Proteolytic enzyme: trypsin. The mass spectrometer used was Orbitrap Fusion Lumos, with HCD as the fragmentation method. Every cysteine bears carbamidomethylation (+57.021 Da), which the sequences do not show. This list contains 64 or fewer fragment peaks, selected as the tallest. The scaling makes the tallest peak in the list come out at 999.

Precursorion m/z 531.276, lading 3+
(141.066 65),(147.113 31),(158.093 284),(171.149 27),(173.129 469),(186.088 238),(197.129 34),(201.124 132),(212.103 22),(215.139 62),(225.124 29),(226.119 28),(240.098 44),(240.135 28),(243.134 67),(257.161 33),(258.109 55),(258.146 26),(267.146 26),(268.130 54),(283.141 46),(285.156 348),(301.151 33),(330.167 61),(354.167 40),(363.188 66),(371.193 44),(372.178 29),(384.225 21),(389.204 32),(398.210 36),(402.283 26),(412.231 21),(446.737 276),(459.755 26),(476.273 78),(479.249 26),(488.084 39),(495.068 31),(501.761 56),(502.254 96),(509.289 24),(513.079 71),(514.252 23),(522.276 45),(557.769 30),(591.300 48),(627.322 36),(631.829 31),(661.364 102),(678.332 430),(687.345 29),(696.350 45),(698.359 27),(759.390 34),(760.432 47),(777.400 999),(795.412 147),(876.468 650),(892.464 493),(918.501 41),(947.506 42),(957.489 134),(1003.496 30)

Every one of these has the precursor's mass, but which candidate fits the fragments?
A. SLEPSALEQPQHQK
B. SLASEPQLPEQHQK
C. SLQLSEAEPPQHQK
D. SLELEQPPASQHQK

Option D.

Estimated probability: 0.99
Fragment matches: {"147.113": "y1+", "412.231": "y3+", "627.322": "y5+", "698.359": "y6+", "795.412": "y7+", "398.210": "y7++", "892.464": "y8+", "446.737": "y8++", "631.829": "y11++", "696.350": "y12++", "201.124": "b2+", "330.167": "b3+", "257.161": "y2-H2O+", "258.146": "y2-NH3+", "522.276": "y4-H2O+", "777.400": "y7-H2O+", "389.204": "y7-H2O++", "1003.496": "y9-NH3+", "501.761": "y9-H2O++", "502.254": "y9-NH3++", "687.345": "y12-H2O++", "173.129": "a2+", "215.139": "LE-CO internal", "225.124": "LE-H2O internal", "226.119": "QP internal", "240.098": "EQ-H2O internal", "243.134": "LE internal", "258.109": "EQ internal", "354.167": "ELE-H2O internal", "371.193": "LEQ internal", "372.178": "ELE internal"}
Probable second peptide in the scan: NAVVSDLSEK [z=2] - b2+ 186.088, b3+ 285.156, y3+ 363.188, b4+ 384.225, y4+ 476.273, y5+ 591.300, y6+ 678.332, y8+ 876.468, y9+ 947.506